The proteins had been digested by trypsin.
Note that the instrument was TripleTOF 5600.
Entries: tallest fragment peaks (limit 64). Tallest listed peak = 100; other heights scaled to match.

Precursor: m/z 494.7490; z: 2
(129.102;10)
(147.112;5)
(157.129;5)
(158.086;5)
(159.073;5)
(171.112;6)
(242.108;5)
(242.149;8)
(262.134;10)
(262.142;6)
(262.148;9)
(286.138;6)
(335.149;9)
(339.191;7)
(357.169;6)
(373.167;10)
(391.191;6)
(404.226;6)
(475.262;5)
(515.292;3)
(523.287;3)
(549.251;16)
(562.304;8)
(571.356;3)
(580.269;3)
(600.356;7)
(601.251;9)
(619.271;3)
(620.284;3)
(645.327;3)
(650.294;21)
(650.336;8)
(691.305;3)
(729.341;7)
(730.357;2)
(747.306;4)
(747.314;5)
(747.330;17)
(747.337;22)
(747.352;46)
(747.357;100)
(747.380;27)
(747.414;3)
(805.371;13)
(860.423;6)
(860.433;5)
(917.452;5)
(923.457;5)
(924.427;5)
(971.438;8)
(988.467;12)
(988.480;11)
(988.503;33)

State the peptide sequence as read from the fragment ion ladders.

The 2+ precursor ion, m/z 494.7490, has neutral mass 987.483 Da.

Starting from water plus a proton (19.018), the y series reads from the C-terminus:
y1 147.112: +128.094 = K
y2 262.142: +115.030 = D
y? 549.251: +287.109 = possibly T + W (order not shown)
y? 650.294: +101.043 = T
y? 747.352: +97.058 = P
y? 860.433: +113.081 = L/I
y? 917.452: +57.019 = G
End of the y ladder to MH+: 71.04 = A

These steps get as far as AGLPT[287.109 Da]DK, leaving the gaps open. Read L as L or I.

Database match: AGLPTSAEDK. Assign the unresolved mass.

287.109 Da is SAE, whose residues add up to 287.112.
Its calculated mass is 987.487 Da, and the precursor gives 987.483.

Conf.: 0.99
Peak assignments: {"y1": 147.112, "y2": 262.142, "y5": 549.251, "y6": 650.294, "y7": 747.352, "y8": 860.433, "y9": 917.452, "b3": 242.149, "y1-H2O": 129.102, "y3-H2O": 373.167, "y7-H2O": 729.341, "internal-PTS": 286.138}